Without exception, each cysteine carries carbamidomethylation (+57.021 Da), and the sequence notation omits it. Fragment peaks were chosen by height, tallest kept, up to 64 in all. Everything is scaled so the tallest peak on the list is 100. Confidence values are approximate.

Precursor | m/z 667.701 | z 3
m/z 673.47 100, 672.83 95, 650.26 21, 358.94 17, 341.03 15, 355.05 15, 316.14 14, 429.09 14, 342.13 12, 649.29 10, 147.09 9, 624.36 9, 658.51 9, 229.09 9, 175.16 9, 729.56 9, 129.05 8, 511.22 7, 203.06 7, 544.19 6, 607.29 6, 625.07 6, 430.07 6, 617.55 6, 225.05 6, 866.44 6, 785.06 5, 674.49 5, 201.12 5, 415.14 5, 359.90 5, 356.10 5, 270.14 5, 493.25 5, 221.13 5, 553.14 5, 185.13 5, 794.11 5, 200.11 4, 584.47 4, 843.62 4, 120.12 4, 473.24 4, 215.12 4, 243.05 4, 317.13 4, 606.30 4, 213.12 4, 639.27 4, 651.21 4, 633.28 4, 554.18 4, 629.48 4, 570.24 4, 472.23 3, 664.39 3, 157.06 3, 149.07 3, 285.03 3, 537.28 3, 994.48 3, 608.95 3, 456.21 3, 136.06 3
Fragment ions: 147.09 = y1, 633.28 = y6, 624.36 = y11^2+, 672.83 = y12^2+, 729.56 = y13^2+, 794.11 = y14^2+, 843.62 = y15^2+, 203.06 = b2, 316.14 = b3, 415.14 = b4, 544.19 = b5, 129.05 = y1-H2O, 185.13 = b2-H2O, 175.16 = a2, 120.12 = Imm-F
Putative peptide: SDIVEIPPELQFSSIAKK, 0.99
Modifications: none; Bond coverage: 8 of 17; Protein: Serine/threonine-protein kinase 31 (Stk31, Q99MW1); Protein positions: 125-142; Measured neutral mass: 2000.081 Da; Stretches of unproven order: S1-D2, P8-F12, S13-K17

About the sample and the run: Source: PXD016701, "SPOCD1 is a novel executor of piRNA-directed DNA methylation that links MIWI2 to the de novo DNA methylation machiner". The sample was prepared from Mus musculus. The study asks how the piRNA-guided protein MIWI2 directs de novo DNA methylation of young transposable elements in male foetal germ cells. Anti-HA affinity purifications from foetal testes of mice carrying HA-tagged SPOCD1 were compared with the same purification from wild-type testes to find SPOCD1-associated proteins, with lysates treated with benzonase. The sample: material: foetal testis; time: embryonic day 16.5; genotype: Spocd1 HA-tagged (Spocd1HA/+); treatment: benzonase; extract: anti-HA immunoprecipitation. Cleaved with trypsin. Instrument = Orbitrap Fusion Lumos; fragmentation = HCD. Low-resolution MS/MS; allow 0.5 m/z on fragment masses.